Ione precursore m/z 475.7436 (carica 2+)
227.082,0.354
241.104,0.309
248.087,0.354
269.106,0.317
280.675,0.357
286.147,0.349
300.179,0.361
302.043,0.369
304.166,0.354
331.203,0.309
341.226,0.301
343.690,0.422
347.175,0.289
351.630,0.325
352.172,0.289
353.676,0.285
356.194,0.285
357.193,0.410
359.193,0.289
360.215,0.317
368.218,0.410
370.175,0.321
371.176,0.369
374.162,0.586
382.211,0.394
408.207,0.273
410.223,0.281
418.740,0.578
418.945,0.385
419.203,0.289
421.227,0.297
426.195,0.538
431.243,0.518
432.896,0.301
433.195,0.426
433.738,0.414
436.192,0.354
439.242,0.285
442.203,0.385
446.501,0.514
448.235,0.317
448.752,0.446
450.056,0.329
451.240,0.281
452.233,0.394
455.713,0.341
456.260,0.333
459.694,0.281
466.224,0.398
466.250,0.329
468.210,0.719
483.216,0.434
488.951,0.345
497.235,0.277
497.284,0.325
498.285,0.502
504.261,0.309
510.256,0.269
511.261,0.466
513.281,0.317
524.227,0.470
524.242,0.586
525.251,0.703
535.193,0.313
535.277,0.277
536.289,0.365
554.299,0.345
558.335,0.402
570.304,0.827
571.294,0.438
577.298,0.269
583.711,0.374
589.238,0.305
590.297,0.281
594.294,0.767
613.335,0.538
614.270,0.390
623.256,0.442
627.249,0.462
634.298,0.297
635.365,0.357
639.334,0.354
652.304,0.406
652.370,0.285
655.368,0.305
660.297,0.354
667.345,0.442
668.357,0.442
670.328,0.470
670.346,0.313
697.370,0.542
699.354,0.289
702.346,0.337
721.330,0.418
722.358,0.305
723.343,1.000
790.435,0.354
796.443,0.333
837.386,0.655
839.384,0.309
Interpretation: LNAQYEGR, strong, 90%
Modified residues: none
Formula: C40H63N13O14
Monoisotopic mass: 949.4617 Da
Bonds covered: 5 of 7
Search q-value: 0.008
Precursor neutral mass: 949.473 Da
Residues whose order the peaks leave open: E6-R8
Ions assigned: 419.20 y7++ | 524.24 y4 | 590.30 b5 | 634.30 y5-H2O | 652.30 y5 | 723.34 y6 | 837.39 y7

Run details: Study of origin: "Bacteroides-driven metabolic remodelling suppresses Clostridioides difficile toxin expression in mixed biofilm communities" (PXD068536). The biological material was derived from Phocaeicola dorei CL02T00C15. The study asks how Bacteroides species change Clostridioides difficile toxin expression in mixed biofilms. Proteomics compares Phocaeicola (Bacteroides) dorei biofilms grown alone with biofilms co-cultured with C. difficile, three biological replicates each. Sample conditions: strain: CL02T00C15; medium: SAB+ broth. Proteolysis was carried out with trypsin. Mass spectrometer used: timsTOF Pro.